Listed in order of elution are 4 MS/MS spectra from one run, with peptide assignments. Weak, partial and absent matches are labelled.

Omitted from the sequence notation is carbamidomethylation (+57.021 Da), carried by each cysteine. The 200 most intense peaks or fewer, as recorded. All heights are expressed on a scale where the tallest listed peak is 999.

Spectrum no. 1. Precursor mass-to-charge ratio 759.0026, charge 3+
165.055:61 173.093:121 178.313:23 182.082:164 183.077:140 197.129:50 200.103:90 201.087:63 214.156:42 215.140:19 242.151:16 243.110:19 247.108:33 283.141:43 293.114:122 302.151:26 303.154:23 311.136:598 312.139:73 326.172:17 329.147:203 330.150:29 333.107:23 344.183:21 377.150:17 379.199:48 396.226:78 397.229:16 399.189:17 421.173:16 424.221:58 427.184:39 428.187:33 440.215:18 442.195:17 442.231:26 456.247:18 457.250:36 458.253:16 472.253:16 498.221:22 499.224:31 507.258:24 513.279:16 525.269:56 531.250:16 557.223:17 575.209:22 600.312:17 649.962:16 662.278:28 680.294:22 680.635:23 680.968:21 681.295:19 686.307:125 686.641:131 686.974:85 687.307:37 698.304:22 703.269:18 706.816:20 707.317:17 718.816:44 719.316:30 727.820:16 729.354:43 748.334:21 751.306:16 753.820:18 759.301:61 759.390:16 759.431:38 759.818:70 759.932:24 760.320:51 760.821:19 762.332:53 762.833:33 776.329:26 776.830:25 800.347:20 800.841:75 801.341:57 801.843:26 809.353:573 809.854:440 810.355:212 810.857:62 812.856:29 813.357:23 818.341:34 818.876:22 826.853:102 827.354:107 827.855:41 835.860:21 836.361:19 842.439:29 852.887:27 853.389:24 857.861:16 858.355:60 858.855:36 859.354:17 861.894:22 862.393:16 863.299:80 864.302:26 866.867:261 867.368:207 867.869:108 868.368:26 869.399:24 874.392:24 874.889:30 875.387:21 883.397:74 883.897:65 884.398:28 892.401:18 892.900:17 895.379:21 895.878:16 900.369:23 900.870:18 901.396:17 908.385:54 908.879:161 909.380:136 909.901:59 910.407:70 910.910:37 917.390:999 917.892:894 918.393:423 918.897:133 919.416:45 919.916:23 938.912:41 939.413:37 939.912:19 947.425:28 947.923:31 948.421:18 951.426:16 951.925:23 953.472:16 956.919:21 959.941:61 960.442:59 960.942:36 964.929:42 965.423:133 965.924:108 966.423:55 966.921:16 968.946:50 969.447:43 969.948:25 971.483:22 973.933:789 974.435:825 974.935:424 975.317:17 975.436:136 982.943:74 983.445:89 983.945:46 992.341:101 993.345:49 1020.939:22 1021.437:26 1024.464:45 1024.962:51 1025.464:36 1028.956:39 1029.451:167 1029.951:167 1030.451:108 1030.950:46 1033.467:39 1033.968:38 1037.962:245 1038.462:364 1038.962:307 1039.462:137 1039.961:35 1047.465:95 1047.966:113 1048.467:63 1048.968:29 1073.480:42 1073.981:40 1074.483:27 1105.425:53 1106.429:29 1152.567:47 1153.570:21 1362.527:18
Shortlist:
1. EAQITDVRQEIECQNQEY, carrying a sodium ion in place of a proton (+21.982 Da) at an undetermined site (highly likely, 90%)
Precursor neutral mass: 2273.986 Da
Identified fragments:
173.093 a2
182.082 y1
183.077 b2-H2O
197.129 internal IT-H2O
200.103 internal AQ
201.087 b2
214.156 internal QI-CO
215.140 internal IT
242.151 internal QI
243.110 internal QN
311.136 b3-H2O
312.139 b3-H2O M+1
329.147 b3
330.150 b3 M+1
333.107 y2
424.221 b4-H2O
442.231 b4
472.253 internal TDVR
513.279 internal VRQE
525.269 b5-H2O
575.209 y4
703.269 y5
751.306 y11-NH3 2+
800.347 y12-H2O 2+
800.841 y12-NH3 2+
801.341 y12-NH3 2+ M+1
801.843 y12-NH3 2+ M+2
809.353 y12 2+
809.854 y12 2+ M+1
810.355 y12 2+ M+2
810.857 y12 2+ M+3
857.861 y13-H2O 2+
858.355 y13-NH3 2+
858.855 y13-NH3 2+ M+1
859.354 y13-NH3 2+ M+2
863.299 y6
864.302 y6 M+1
866.867 y13 2+
867.368 y13 2+ M+1
867.869 y13 2+ M+2
868.368 y13 2+ M+3
908.385 y14-H2O 2+
908.879 y14-NH3 2+
909.380 y14-NH3 2+ M+1
917.390 y14 2+
917.892 y14 2+ M+1
918.393 y14 2+ M+2
918.897 y14 2+ M+3
964.929 y15-H2O 2+
965.423 y15-NH3 2+
965.924 y15-NH3 2+ M+1
966.423 y15-NH3 2+ M+2
966.921 y15-NH3 2+ M+3
973.933 y15 2+
974.435 y15 2+ M+1
974.935 y15 2+ M+2
975.317 y7-NH3
975.436 y15 2+ M+3
992.341 y7
993.345 y7 M+1
1028.956 y16-H2O 2+
1029.451 y16-NH3 2+
1029.951 y16-NH3 2+ M+1
1030.451 y16-NH3 2+ M+2
1030.950 y16-NH3 2+ M+3
1037.962 y16 2+
1038.462 b17-H2O 2+
1038.962 b17-H2O 2+ M+1
1039.462 b17-H2O 2+ M+2
1039.961 b17-H2O 2+ M+3
1047.465 b17 2+
1047.966 b17 2+ M+1
1048.467 b17 2+ M+2
1048.968 b17 2+ M+3
1073.480 y17 2+
1073.981 y17 2+ M+1
1074.483 y17 2+ M+2
1105.425 y8
1106.429 y8 M+1
1152.567 b10-H2O
1153.570 b10-H2O M+1
1362.527 y10

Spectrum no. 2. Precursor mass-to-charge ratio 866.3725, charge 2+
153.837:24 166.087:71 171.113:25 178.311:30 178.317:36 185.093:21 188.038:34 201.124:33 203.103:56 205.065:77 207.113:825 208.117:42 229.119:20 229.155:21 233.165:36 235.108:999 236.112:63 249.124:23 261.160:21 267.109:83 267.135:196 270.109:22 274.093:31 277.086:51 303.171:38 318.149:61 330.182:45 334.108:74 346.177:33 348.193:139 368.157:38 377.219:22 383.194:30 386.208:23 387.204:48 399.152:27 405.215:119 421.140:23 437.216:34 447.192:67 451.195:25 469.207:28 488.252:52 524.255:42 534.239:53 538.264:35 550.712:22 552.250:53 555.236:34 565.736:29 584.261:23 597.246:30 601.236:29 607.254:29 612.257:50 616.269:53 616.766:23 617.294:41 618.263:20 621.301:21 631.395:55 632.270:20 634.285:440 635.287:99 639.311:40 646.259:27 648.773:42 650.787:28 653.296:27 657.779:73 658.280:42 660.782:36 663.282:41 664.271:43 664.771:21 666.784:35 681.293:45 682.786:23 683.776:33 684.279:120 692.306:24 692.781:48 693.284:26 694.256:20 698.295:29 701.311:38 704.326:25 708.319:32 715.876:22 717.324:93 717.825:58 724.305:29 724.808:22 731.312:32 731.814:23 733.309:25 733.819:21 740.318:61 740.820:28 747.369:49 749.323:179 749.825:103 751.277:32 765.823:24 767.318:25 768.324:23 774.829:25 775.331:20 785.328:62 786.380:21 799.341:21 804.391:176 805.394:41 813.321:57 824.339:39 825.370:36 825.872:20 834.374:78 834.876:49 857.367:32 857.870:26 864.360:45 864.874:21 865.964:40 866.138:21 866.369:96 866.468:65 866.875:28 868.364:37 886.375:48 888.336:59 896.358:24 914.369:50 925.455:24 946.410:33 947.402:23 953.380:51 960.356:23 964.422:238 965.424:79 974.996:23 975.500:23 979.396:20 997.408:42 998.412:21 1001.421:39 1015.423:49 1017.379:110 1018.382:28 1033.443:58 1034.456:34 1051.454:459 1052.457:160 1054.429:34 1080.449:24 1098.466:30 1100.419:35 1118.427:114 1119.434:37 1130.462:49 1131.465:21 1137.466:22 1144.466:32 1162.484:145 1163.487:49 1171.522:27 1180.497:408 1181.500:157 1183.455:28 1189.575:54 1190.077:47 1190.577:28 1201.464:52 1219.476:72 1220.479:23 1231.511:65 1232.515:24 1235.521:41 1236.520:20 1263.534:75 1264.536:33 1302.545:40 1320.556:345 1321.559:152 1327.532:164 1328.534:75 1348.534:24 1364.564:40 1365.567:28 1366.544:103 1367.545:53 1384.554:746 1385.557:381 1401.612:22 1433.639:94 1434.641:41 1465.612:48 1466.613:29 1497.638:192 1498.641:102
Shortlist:
1. SFLGM(ox)ESCGIHETTF (almost certain, 99%)
Formula: C74H110N18O26S2
Precursor mass error: +1.4 ppm
Bond coverage: 13 of 14
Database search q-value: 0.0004
Precursor neutral mass: 1730.730 Da
Identified fragments:
166.087 y1
171.113 internal LG
185.093 internal TT-H2O
203.103 internal TT
205.065 internal GM(ox)
207.113 a2
208.117 a2 M+1
233.165 internal FL-CO
235.108 b2
236.112 b2 M+1
249.124 y2-H2O
261.160 internal FL
267.109 internal HE
267.135 y2
277.086 internal M(ox)E
318.149 internal LGM(ox)
330.182 b3-H2O
334.108 internal GM(ox)E
348.193 b3
368.157 internal HET
377.219 a4
387.204 b4-H2O
405.215 b4
421.140 internal GM(ox)ES
437.216 internal GIHE
447.192 internal LGM(ox)E
469.207 internal HETT
488.252 b5-CH4SO
524.255 a5
534.239 b5-H2O
552.250 b5
616.269 y5-H2O
617.294 b6-CH4SO
618.263 b11 2+
632.270 y11-CH4SO 2+
634.285 y5
635.287 y5 M+1
653.296 a6
660.782 y12-CH4SO 2+
663.282 b6-H2O
664.271 y11 2+
664.771 y11 2+ M+1
681.293 b6
682.786 b12 2+
683.776 y12-H2O 2+
692.781 y12 2+
693.284 y12 2+ M+1
704.326 b7-CH4SO
717.324 y13-CH4SO 2+
717.825 y13-CH4SO 2+ M+1
724.305 b13-H2O 2+
724.808 b13-H2O 2+ M+1
733.309 b13 2+
740.318 y13-H2O 2+
740.820 y13-H2O 2+ M+1
747.369 y6
749.323 y13 2+
749.825 y13 2+ M+1
774.829 b14-H2O 2+
775.331 b14-H2O 2+ M+1
786.380 y7-H2O
804.391 y7
805.394 y7 M+1
834.374 p-CH4SO 2+
834.876 p-CH4SO 2+ M+1
857.367 p-H2O 2+
857.870 p-H2O 2+ M+1
864.360 b8-CH4SO
866.369 p 2+
866.875 p 2+ M+1
946.410 y8-H2O
964.422 y8
965.424 y8 M+1
1033.443 y9-H2O
1051.454 y9
1052.457 y9 M+1
1080.449 b10-H2O
1098.466 b10
1162.484 y10-H2O
1163.487 y10-H2O M+1
1171.522 b11-CH4SO
1180.497 y10
1181.500 y10 M+1
1235.521 b11
1236.520 b11 M+1
1263.534 y11-CH4SO
1264.536 y11-CH4SO M+1
1320.556 y12-CH4SO
1321.559 y12-CH4SO M+1
1327.532 y11
1328.534 y11 M+1
1364.564 b12
1365.567 b12 M+1
1366.544 y12-H2O
1367.545 y12-H2O M+1
1384.554 y12
1385.557 y12 M+1
1401.612 b13-CH4SO
1433.639 y13-CH4SO
1434.641 y13-CH4SO M+1
1465.612 b13
1466.613 b13 M+1
1497.638 y13
1498.641 y13 M+1

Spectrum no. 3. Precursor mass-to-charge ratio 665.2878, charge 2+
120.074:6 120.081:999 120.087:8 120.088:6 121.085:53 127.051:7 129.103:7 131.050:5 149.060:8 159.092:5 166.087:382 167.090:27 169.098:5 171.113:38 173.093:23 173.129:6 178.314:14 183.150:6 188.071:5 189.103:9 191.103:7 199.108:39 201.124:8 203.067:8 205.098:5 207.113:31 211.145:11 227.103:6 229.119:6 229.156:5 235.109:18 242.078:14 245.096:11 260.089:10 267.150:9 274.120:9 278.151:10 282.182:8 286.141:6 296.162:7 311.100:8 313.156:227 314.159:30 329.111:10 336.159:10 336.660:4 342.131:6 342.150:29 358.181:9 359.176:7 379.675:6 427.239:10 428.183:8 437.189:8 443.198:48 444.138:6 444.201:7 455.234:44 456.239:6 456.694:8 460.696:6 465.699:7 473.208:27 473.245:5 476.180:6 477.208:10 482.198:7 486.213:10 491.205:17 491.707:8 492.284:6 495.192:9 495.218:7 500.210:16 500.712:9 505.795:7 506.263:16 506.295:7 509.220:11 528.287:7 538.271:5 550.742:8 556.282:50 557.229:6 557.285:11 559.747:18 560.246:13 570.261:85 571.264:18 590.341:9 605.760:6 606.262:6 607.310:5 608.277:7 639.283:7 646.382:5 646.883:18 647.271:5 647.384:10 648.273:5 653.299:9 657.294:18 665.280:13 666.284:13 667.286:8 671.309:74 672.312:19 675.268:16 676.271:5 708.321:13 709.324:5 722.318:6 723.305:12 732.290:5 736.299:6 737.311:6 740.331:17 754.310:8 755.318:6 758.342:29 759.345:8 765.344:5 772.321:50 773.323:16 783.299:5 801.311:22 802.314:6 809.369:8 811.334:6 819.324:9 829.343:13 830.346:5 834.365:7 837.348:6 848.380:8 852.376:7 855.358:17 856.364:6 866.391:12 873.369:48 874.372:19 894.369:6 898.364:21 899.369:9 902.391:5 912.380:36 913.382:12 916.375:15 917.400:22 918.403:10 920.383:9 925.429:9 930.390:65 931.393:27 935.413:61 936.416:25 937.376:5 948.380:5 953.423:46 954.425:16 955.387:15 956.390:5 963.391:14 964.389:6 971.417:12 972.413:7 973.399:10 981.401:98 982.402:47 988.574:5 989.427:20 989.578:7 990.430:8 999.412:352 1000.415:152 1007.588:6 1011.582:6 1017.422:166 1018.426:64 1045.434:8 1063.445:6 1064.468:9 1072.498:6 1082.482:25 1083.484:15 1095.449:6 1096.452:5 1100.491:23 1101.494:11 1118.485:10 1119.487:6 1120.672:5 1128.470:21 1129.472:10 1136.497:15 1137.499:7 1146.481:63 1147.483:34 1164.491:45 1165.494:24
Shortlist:
1. TPPM(ox)LDSDGSFF (highly likely, 95%)
Formula: C59H84N12O21S
Precursor mass error: +1.2 ppm
Bond coverage: 10 of 11
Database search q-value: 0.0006
Precursor neutral mass: 1328.561 Da
Identified fragments:
120.081 imm. F
121.085 imm. F M+1
166.087 y1
167.090 y1 M+1
171.113 a2
199.108 b2
201.124 internal LD-CO
203.067 internal DS
207.113 internal SF-CO
229.119 internal LD
235.109 internal SF
242.078 internal SDG-H2O
245.096 internal PM(ox)
260.089 internal SDG
278.151 b3-H2O
296.162 b3
313.156 y2
314.159 y2 M+1
342.150 internal PPM(ox)
358.181 internal PM(ox)L
443.198 b4
444.201 b4 M+1
455.234 internal PPM(ox)L
456.239 internal PPM(ox)L M+1
473.208 internal PM(ox)LD
492.284 b5-CH4SO
528.287 a5
538.271 b5-H2O
556.282 b5
557.285 b5 M+1
570.261 internal PPM(ox)LD
571.264 internal PPM(ox)LD M+1
607.310 b6-CH4SO
653.299 b6-H2O
657.294 internal PPM(ox)LDS
671.309 b6
672.312 b6 M+1
675.268 internal PM(ox)LDSD
676.271 internal PM(ox)LDSD M+1
740.331 b7-H2O
758.342 b7
759.345 b7 M+1
809.369 b8-CH4SO
855.358 b8-H2O
856.364 b8-H2O M+1
866.391 b9-CH4SO
873.369 b8
874.372 b8 M+1
902.391 a9
912.380 b9-H2O
913.382 b9-H2O M+1
930.390 b9
931.393 b9 M+1
953.423 b10-CH4SO
954.425 b10-CH4SO M+1
989.427 a10
990.430 a10 M+1
999.412 b10-H2O
1000.415 b10-H2O M+1
1017.422 b10
1018.426 b10 M+1
1100.491 b11-CH4SO
1101.494 b11-CH4SO M+1
1136.497 a11
1137.499 a11 M+1
1146.481 b11-H2O
1147.483 b11-H2O M+1
1164.491 b11
1165.494 b11 M+1

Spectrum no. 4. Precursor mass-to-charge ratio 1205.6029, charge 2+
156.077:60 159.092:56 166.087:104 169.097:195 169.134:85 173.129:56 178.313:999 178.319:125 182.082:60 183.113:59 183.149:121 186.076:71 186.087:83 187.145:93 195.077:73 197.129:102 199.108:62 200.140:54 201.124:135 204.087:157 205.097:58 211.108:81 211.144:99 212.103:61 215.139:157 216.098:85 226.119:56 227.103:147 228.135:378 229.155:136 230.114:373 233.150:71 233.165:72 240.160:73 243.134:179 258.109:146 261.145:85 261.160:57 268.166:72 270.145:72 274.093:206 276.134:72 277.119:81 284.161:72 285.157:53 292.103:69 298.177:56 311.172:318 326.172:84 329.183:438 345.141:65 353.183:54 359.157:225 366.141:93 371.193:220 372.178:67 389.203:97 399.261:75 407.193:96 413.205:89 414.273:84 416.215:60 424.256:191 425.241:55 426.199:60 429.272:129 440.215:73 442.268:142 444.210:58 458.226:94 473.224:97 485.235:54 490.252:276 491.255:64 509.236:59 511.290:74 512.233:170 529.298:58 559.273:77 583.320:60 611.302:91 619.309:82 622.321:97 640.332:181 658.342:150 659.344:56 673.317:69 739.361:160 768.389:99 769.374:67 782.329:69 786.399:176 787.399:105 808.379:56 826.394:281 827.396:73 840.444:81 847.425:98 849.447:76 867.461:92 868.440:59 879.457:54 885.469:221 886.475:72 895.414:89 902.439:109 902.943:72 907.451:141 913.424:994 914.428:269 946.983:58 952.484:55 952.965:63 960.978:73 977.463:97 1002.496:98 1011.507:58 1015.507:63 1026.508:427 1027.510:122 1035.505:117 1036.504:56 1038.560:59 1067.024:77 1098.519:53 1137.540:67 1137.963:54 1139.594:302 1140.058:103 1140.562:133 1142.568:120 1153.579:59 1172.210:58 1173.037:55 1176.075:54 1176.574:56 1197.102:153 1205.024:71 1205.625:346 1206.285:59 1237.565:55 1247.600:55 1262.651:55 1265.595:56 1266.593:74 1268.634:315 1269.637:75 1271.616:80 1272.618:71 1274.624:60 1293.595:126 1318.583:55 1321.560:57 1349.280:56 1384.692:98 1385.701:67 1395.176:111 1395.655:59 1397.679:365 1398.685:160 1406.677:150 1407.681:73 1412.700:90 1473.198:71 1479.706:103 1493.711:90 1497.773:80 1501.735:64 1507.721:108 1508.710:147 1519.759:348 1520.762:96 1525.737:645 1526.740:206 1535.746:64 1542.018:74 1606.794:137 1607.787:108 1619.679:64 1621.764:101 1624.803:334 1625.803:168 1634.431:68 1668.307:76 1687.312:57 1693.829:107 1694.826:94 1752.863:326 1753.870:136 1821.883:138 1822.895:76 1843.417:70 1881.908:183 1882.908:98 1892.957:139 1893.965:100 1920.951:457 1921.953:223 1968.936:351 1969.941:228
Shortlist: unknown
Precursor neutral mass: 2409.191 Da

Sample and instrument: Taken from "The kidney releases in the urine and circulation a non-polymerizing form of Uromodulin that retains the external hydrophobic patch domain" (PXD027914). The sample originates from Homo sapiens. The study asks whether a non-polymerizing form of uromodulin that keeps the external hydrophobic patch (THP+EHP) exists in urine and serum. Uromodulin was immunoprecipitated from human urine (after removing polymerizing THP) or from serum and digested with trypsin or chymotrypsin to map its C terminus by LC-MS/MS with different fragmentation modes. Recorded for this sample: method: Orbitrap Fusion Lumos, chymotrypsin digest, EThcD. The sample was digested using chymotrypsin. Method used for fragmentation: HCD.